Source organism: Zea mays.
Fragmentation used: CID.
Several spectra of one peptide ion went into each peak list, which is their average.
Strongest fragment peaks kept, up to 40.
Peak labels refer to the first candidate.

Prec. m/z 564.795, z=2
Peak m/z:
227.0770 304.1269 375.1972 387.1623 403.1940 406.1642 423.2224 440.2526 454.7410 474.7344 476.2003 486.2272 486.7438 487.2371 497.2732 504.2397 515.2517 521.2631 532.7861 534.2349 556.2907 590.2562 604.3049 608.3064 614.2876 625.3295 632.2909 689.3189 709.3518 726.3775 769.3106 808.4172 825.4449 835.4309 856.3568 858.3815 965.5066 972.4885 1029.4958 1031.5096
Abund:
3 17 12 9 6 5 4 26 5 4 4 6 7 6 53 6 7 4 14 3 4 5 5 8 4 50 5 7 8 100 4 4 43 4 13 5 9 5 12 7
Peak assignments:
m/z 304.1269: b3
m/z 375.1972: a4
m/z 403.1940: b4
m/z 423.2224: y4-NH3
m/z 440.2526: y4
m/z 454.7410: y9-CH4SO²⁺
m/z 486.2272: b5-H2O
m/z 486.7438: y9²⁺
m/z 487.2371: y9²⁺ 13C
m/z 497.2732: y5
m/z 504.2397: b5
m/z 515.2517: y10²⁺
m/z 532.7861: prec-CH4SO²⁺
m/z 604.3049: a6
m/z 608.3064: y6-NH3
m/z 614.2876: b6-H2O
m/z 625.3295: y6
m/z 632.2909: b6
m/z 689.3189: b7
m/z 709.3518: y7-NH3
m/z 726.3775: y7
m/z 808.4172: y8-NH3
m/z 825.4449: y8
m/z 965.5066: y10-CH4SO
m/z 1029.4958: y10
Assignment: VGM[Oxidation]VTQGPPAR, probability 0.99
Formula: C47H81N15O15S
Theoretical neutral mass: 1127.5757 Da
Intensity explained: 84%